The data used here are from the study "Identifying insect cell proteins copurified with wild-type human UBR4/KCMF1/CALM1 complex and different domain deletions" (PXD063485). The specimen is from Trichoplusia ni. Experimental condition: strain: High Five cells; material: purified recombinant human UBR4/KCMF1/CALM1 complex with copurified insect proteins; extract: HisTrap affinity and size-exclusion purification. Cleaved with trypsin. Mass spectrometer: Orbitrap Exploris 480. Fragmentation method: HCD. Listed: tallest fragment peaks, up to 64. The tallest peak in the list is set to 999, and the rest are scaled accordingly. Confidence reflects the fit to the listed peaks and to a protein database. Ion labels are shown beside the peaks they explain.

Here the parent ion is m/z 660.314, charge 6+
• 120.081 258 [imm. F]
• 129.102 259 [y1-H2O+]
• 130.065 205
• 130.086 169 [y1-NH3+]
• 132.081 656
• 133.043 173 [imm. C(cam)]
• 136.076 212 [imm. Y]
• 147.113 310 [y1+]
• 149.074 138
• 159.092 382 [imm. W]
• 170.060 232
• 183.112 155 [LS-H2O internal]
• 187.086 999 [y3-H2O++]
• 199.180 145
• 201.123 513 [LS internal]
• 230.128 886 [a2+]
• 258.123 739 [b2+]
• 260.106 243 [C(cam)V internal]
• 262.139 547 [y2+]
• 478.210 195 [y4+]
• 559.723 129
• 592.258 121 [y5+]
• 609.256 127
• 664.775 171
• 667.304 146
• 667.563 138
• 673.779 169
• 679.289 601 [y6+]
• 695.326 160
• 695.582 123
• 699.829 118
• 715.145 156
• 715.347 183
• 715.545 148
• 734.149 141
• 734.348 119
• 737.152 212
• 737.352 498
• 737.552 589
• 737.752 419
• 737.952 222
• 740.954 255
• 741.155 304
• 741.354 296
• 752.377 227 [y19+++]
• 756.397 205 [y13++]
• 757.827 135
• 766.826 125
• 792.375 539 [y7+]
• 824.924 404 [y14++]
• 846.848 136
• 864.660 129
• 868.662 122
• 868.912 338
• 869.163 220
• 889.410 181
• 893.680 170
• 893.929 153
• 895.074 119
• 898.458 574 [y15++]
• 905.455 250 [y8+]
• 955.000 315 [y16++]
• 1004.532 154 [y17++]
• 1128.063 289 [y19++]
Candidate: AWEVDTC(cam)RGHYNNVSC(cam)VLFHARHELILSNSEDK, probability 0.90
Modified residues: carbamidomethylation on C7 and carbamidomethylation on C16
Formula: C170H258N52O54S2
Share of listed intensity explained: 55%
Cleavages seen: 14 of 32
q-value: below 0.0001
Measured neutral mass: 3955.840 Da
Stretches of unproven order: A1-W2, E3-V14, S15-C16, A21-L25, S30-E31